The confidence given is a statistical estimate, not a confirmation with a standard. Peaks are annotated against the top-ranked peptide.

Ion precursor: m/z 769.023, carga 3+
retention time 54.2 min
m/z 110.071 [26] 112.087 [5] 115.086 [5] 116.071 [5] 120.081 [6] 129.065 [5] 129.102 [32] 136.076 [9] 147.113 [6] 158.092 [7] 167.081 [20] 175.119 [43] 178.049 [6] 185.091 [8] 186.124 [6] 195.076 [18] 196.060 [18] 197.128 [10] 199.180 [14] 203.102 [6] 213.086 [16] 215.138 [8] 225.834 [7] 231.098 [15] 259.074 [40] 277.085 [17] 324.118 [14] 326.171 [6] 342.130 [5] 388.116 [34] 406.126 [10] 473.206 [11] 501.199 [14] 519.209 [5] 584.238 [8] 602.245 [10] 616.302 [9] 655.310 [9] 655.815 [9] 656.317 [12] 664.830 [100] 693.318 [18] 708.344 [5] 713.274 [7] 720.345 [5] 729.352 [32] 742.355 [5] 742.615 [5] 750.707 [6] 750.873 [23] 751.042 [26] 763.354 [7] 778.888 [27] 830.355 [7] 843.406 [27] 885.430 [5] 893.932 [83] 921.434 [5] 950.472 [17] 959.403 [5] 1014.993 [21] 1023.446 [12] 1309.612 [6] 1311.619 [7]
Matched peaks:
y(12)++	664.830
y(16)++	893.932
y(1)	175.119
b(2)-H2O	259.074
b(3)-H2O	388.116
y(13)++	729.352
y(14)++	778.888
y(15)++	843.406
y(18)++	1014.993
y(6)	693.318
b(2)	277.085
y(17)++	950.472
b(2)-CH4SO	213.086
internal TE	231.098
b(4)-H2O	501.199
y(12)-NH3++	656.317
b(5)-H2O	602.245
b(3)	406.126
internal IT-H2O	197.128
y(11)++	616.302
internal IT	215.138
y(1)-NH3	158.092
b(7)-H2O	830.355
precursor-NH3+++	763.354
y(12)-NH3	1311.619
internal VEP	326.171
internal TE-CO	203.102
Imm-R-NH3	112.087
b(4)	519.209
b(8)-H2O	959.403
y(8)	921.434
y(13)-H2O++	720.345
b(3)-CH4SO	342.130
Putative peptide: EM(+15.99)EITEVEPPGRLDSSTQDR (prob. 0.99)
PTMs: oxidation on M2 | Elemental formula: C93H153N27O39S | Calculated monoisotopic mass: 2304.0540 Da | Matched intensity: 65% | Backbone bonds with an ion: 11 of 19 | Protein's organism: Homo sapiens | Precursor neutral mass: 2304.047 Da | Order not shown by the fragments: E1-M2, P10-R12, L13-D14, S15-D19

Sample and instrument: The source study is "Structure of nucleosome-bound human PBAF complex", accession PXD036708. Source species: Homo sapiens. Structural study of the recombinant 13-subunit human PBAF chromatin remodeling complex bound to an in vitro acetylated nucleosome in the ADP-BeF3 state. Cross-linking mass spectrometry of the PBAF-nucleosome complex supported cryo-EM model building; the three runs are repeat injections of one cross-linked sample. Experimental condition: strain: Expi293F; material: purified recombinant PBAF complex bound to acetylated nucleosome; treatment: DSS cross-linking with ADP-BeF3. enzyme=trypsin. Tandem mass spectra were obtained on Q Exactive by means of HCD fragmentation.